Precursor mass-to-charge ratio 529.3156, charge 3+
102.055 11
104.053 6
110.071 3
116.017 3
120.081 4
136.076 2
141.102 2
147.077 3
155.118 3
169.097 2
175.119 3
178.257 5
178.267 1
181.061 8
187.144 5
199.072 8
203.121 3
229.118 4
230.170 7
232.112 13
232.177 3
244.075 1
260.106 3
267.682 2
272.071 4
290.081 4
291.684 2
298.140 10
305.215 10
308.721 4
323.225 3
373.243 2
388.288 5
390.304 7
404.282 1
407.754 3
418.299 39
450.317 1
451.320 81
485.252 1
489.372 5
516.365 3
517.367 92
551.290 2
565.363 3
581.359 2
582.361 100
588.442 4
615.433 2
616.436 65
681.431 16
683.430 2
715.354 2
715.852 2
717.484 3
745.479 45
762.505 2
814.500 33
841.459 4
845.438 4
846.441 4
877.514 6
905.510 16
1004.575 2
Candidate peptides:
#1 [TMTpro]-LVVEC[Carbamidomethyl]VMK[TMTpro] (99%)
Modifications: a TMTpro tag on the N-terminus, carbamidomethylation on C5 and a TMTpro tag on K8
Formula: C58[13C]14H126N12[15N]4O18S2
Bonds covered: 7 of 7
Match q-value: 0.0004
Source protein: Fatty acid-binding protein, adipocyte (Fabp4, P04117)
Location: 114-121
Protein's organism: Mus musculus
Neutral mass: 1584.925 Da
Residues whose order the peaks leave open: none
Ions assigned:
102.055 11 imm E
104.053 6 imm M
110.071 3 ?
116.017 3 ?
120.081 4 ?
136.076 2 ?
141.102 2 ?
147.077 3 ?
155.118 3 ?
169.097 2 ?
175.119 3 ?
178.257 5 ?
178.267 1 ?
181.061 8 ?
187.144 5 ?
199.072 8 ?
203.121 3 ?
229.118 4 internal VE
230.170 7 ?
232.112 13 internal C[Carbamidomethyl]V-CO
232.177 3 ?
244.075 1 ?
260.106 3 internal C[Carbamidomethyl]V
267.682 2 ?
272.071 4 internal EC[Carbamidomethyl]-H2O
290.081 4 internal EC[Carbamidomethyl]
291.684 2 y2(2+)
298.140 10 ?
305.215 10 tag ion
308.721 4 ?
323.225 3 ?
373.243 2 ?
388.288 5 ?
390.304 7 a1
404.282 1 ?
407.754 3 ?
418.299 39 b1
450.317 1 ?
451.320 81 y1
485.252 1 ?
489.372 5 a2
516.365 3 ?
517.367 92 b2
551.290 2 ?
565.363 3 ?
581.359 2 ?
582.361 100 y2
588.442 4 a3
615.433 2 ?
616.436 65 b3
681.431 16 y3
683.430 2 ?
715.354 2 ?
715.852 2 ?
717.484 3 a4
745.479 45 b4
762.505 2 ?
814.500 33 ?
841.459 4 y4
845.438 4 ?
846.441 4 ?
877.514 6 a5
905.510 16 b5
1004.575 2 b6

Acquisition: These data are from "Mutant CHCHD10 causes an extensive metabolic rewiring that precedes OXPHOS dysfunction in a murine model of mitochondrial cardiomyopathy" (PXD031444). Sample from Mus musculus. Sample conditions: material: heart. Protease: trypsin. Which instrument and fragmentation? Orbitrap Fusion Lumos and HCD.